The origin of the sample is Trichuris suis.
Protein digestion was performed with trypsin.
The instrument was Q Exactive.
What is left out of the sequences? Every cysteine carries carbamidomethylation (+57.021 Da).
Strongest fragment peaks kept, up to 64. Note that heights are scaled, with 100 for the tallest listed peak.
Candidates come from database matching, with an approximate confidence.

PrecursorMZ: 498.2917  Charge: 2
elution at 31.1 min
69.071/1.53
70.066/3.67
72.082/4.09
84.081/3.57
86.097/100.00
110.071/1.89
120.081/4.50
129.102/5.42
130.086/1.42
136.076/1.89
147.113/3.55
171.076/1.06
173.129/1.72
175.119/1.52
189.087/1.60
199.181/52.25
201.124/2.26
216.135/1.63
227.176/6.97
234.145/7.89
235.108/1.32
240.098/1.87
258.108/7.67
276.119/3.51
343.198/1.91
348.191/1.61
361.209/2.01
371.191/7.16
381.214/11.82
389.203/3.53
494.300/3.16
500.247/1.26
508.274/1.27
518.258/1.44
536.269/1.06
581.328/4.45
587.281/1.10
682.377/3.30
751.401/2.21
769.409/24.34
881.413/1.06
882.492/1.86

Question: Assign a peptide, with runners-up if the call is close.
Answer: {"LISTSLFSK": 0.99}

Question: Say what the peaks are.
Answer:
  86.10 immonium L/I
  199.18 a2
  769.41 y7
  381.21 y3
  234.15 y2
  258.11 internal STS-H2O
  227.18 b2
  129.10 y1-H2O
  120.08 immonium F
  581.33 y5
  84.08 immonium K-NH3
  147.11 y1
  389.20 internal ISTS
  276.12 internal STS
  682.38 y6
  494.30 y4
  201.12 internal IS
  751.40 y7-H2O
  882.49 y8
  173.13 internal IS-CO
  216.14 y2-H2O
  348.19 internal SLF
  189.09 internal ST
  130.09 y1-NH3
  235.11 internal FS
  171.08 internal ST-H2O

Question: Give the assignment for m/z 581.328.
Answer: The signal at m/z 581.328 corresponds to y5, namely the last 5 residues (SLFSK), charge 1+.